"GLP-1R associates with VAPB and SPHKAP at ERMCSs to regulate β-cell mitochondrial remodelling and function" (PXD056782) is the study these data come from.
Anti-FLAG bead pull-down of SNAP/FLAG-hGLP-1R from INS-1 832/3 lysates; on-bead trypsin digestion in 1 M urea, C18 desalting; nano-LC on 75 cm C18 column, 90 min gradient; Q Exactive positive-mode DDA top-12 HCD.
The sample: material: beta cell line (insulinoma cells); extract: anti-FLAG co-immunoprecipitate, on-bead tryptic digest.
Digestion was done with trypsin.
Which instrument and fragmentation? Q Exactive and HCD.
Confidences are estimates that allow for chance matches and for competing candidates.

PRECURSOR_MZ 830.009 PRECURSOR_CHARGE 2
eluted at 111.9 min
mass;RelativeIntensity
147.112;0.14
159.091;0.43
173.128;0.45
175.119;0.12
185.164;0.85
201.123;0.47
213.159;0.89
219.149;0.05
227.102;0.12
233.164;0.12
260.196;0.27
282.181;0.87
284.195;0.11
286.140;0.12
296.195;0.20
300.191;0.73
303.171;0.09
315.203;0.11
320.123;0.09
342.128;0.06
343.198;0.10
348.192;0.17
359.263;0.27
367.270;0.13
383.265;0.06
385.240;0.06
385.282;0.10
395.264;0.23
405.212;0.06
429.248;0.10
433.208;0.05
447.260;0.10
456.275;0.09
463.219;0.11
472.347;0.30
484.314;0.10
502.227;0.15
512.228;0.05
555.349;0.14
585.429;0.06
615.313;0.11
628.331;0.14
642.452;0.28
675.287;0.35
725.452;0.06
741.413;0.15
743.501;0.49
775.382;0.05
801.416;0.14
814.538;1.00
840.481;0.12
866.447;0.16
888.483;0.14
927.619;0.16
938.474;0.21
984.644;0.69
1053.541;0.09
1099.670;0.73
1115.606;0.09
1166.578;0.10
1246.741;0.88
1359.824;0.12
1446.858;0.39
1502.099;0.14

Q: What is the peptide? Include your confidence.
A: VLSLFDGIATGLLVLK 99%

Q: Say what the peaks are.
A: 147.112 (y1), 260.196 (y2), 359.263 (y3), 472.347 (y4), 585.429 (y5), 642.452 (y6), 743.501 (y7), 814.538 (y8), 927.619 (y9), 984.644 (y10), 1099.670 (y11), 1246.741 (y12), 1359.824 (y13), 1446.858 (y14), 213.159 (b2), 300.191 (b3), 484.314 (y10-NH3++), 282.181 (b3-H2O), 395.264 (b4-H2O), 185.164 (a2), 173.128 (internal-LS-CO), 201.123 (internal-LS), 284.195 (internal-GLL), 286.140 (internal-DGI), 320.123 (internal-FDG), 343.198 (internal-GIAT), 348.192 (internal-SLF), 383.265 (internal-GLLV), 385.240 (internal-TGLL), 433.208 (internal-LFDG), 463.219 (internal-SLFD)

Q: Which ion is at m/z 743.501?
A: m/z 743.501: y7, the last 7 residues (TGLLVLK), charge 1+.